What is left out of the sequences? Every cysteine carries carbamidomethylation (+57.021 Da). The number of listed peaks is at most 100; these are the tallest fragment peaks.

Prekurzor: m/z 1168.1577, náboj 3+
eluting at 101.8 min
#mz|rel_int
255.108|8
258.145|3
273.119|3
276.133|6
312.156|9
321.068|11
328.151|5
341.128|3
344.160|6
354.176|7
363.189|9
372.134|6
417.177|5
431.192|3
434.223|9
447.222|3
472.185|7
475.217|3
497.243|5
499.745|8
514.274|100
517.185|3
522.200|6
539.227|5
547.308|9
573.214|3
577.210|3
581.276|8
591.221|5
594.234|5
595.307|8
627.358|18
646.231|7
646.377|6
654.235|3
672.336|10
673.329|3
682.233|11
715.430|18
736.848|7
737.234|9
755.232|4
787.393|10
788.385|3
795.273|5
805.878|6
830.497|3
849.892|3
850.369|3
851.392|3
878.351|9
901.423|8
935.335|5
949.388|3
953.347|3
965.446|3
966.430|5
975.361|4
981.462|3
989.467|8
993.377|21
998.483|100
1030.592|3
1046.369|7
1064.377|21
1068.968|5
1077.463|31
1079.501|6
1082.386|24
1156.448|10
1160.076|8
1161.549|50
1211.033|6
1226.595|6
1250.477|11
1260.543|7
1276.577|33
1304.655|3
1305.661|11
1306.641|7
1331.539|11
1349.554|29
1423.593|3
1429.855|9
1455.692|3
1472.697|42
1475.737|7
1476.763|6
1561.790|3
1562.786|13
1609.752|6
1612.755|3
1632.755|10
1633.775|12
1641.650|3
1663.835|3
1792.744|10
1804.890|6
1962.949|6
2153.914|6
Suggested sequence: EGTFCCPTEPAVPTYCCPVDYPNCLPNQR, 99%
PTMs: only the fixed ones; Matched intensity: 63%; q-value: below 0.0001; Source protein: Uncharacterized protein (NEMVEDRAFT_v1g243369, A7S7F4); Residues: 284-312; Measured neutral mass: 3501.451 Da; Residues the ladder does not order: E1-T8, P10-A11, P13-Y15, P18-V19, P26-R29
Ion assignments: y4 514.274; y5 627.358; y6 787.393; y7 901.423; y8 998.483; y8 2+ 499.745; y9 1161.549; y9 2+ 581.276; y10 1276.577; y12 1472.697; y12 2+ 736.848; y14 1792.744; y17 2153.914; y17 2+ 1077.463; y20 2+ 1211.033; b8 953.347; b9 1082.386; b11 1250.477; b12 1349.554; y4-NH3 497.243; y8-NH3 981.462; y12-NH3 1455.692; y17-NH3 2+ 1068.968; b4-H2O 417.177; b5-H2O 577.210; b6-H2O 737.234; b8-H2O 935.335; b9-H2O 1064.377; b12-H2O 1331.539; internal PVD 312.156; internal CC 321.068; internal PTE 328.151; internal PNC 372.134; internal CPVD 472.185; internal PVDY 475.217; internal PTYC 522.200; internal PTEPAV 595.307; internal PTYCC 682.233

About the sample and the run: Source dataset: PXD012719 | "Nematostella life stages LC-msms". The sample was sourced from Nematostella vectensis. The protease here was trypsin. Instrument: Q Exactive (fragmentation by HCD).